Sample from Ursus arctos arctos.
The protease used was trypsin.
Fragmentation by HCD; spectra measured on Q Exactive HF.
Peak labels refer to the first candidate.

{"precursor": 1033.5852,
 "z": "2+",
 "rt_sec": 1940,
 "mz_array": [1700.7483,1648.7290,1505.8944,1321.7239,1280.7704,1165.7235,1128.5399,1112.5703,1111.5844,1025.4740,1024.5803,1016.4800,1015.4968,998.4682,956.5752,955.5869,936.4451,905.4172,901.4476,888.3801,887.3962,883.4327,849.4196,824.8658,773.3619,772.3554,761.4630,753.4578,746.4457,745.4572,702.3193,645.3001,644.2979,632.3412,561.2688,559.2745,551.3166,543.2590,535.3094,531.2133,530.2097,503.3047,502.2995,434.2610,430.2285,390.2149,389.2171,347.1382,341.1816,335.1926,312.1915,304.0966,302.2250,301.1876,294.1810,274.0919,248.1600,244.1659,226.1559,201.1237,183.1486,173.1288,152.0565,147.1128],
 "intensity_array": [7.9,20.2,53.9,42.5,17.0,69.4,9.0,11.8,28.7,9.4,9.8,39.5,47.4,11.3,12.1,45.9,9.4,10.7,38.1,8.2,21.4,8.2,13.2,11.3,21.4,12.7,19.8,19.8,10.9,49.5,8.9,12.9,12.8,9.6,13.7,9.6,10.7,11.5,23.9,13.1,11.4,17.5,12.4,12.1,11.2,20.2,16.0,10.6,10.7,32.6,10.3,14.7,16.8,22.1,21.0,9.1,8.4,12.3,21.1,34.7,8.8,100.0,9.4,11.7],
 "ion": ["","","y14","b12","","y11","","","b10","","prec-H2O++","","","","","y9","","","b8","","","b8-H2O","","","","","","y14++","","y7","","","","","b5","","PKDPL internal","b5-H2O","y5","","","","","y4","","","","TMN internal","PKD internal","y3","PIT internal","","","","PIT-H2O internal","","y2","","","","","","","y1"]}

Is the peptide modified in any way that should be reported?
No, nothing to report.

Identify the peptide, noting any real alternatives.
LTMNTPKDPLPLPITVSTK - 99%